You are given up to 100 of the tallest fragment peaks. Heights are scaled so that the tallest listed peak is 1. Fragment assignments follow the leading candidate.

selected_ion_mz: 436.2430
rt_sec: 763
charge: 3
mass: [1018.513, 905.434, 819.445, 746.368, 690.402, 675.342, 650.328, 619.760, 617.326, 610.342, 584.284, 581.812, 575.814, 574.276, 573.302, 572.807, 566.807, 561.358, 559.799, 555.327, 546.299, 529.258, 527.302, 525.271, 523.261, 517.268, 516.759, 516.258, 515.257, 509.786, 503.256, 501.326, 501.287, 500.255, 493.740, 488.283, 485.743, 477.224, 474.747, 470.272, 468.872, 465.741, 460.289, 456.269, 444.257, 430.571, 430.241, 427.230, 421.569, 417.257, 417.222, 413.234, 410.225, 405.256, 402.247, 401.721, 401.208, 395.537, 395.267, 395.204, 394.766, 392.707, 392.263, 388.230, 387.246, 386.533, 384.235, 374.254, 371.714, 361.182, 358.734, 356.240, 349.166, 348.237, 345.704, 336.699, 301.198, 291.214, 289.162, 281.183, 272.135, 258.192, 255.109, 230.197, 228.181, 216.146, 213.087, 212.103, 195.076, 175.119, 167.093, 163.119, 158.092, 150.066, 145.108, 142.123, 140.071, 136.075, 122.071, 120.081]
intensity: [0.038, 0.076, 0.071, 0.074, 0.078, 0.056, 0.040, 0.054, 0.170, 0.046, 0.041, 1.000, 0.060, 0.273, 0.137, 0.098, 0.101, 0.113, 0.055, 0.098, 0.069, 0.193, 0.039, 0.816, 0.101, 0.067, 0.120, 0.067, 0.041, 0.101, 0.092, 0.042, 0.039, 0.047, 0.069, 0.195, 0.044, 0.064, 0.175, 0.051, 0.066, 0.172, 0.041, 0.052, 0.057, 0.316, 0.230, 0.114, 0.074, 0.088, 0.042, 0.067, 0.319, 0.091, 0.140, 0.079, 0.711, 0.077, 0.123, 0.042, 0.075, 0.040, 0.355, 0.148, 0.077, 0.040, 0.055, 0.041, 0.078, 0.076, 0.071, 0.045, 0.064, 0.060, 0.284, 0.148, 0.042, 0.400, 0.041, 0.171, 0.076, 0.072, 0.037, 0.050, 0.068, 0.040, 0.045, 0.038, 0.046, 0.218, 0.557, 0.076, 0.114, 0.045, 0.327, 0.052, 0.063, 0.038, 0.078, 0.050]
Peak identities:
175.119 y1 +R
289.162 y2 +N
561.358 y3 +K[+144.1021]
281.183 y3(2+)
690.402 y4 +E
345.704 y4(2+)
819.445 y5 +E
410.225 y5(2+)
474.747 y6(2+) +E
525.271 y7(2+) +T
258.192 b1 +[+144.1021]-L
488.283 b3 +TE
617.326 b4 +E
746.368 b5 +E
509.786 b6(2+) +K[+144.1021]
566.807 b7(2+) +N
158.092 y1-NH3
272.135 y2-NH3
336.699 y4-H2O(2+)
465.741 y6-H2O(2+)
516.759 y7-NH3(2+)
470.272 b3-H2O
230.197 a1
460.289 a3
430.241 p-H2O(3+)
430.571 p-NH3(3+)
145.108 cleaved tag
Possible sequences:
#1 [+144.1021]-LTEEEK[+144.1021]NR (99%)
Molecular formula: C49[13C]6H95N15[15N]2O19; Calculated mass: 1305.7132 Da; Error: -4.6 ppm; Species: Bos taurus; Measured neutral mass: 1305.707 Da; Order not fixed by the main ion series: none

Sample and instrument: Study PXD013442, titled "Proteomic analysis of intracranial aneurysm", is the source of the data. Organism of origin: Homo sapiens. Experimental condition: material: brain vessel tissue; groups in itraq mix: control and three intracranial aneurysm subgroups (pooled). enzyme=trypsin. Fragmentation by HCD; spectra measured on LTQ Orbitrap.